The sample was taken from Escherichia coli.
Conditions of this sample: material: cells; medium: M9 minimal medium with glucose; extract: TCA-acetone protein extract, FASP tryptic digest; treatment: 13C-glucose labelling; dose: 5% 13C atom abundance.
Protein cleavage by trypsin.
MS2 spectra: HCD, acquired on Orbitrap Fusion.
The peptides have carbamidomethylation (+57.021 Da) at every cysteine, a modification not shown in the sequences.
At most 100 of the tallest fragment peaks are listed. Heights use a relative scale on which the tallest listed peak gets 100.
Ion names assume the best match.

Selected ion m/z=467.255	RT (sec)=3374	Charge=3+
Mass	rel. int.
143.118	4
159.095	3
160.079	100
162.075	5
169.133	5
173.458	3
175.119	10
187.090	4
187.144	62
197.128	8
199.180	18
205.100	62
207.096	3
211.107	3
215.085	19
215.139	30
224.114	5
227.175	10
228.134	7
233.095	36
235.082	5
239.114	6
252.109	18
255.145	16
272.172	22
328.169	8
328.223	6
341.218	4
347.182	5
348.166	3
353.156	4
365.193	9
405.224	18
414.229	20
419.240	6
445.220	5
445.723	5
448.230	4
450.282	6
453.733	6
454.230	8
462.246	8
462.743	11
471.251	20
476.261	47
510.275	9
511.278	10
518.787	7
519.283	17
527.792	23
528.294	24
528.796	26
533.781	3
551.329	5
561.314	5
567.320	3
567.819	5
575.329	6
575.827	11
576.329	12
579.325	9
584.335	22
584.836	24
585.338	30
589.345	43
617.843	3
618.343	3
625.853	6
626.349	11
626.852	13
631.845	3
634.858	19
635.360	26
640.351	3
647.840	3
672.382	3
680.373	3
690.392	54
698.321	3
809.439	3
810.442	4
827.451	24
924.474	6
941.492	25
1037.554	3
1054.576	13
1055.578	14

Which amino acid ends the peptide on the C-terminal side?
Arginine [R].

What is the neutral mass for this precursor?
1398.743 Da, where the mass equals 3 times (m/z − 1.00728).

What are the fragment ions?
[(175.119, "y_1"), (272.172, "y_2"), (419.240, "y_3"), (476.261, "y_4"), (589.345, "y_5"), (690.392, "y_6"), (827.451, "y_7"), (414.229, "y_7^2+"), (941.492, "y_8"), (471.251, "y_8^2+"), (1054.576, "y_9"), (527.792, "y_9^2+"), (584.335, "y_10^2+"), (634.858, "y_11^2+"), (233.095, "b_2"), (255.145, "y_2-NH3"), (672.382, "y_6-H2O"), (809.439, "y_7-H2O"), (405.224, "y_7-H2O^2+"), (924.474, "y_8-NH3"), (462.246, "y_8-H2O^2+"), (1037.554, "y_9-NH3"), (518.787, "y_9-H2O^2+"), (519.283, "y_9-NH3^2+"), (575.329, "y_10-H2O^2+"), (575.827, "y_10-NH3^2+"), (625.853, "y_11-H2O^2+"), (626.349, "y_11-NH3^2+"), (215.085, "b_2-H2O"), (328.169, "b_3-H2O"), (205.100, "a_2"), (187.144, "internal TI-CO"), (197.128, "internal TI-H2O"), (199.180, "internal IL-CO"), (215.139, "internal TI"), (224.114, "internal NH-CO"), (227.175, "internal IL"), (228.134, "internal LN"), (239.114, "internal HT"), (252.109, "internal NH"), (328.223, "internal TIL"), (341.218, "internal ILN"), (353.156, "internal NHT"), (365.193, "internal LNH"), (528.294, "y_9^2+ isotope"), (528.796, "y_9^2+ 2nd isotope"), (576.329, "y_10-NH3^2+ isotope"), (584.836, "y_10^2+ isotope"), (585.338, "y_10^2+ 2nd isotope"), (626.852, "y_11-NH3^2+ isotope"), (635.360, "y_11^2+ isotope"), (1055.578, "y_9 isotope")]

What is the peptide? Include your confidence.
* MTILNHTLGFPR, 99%

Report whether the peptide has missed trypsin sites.
No site was missed.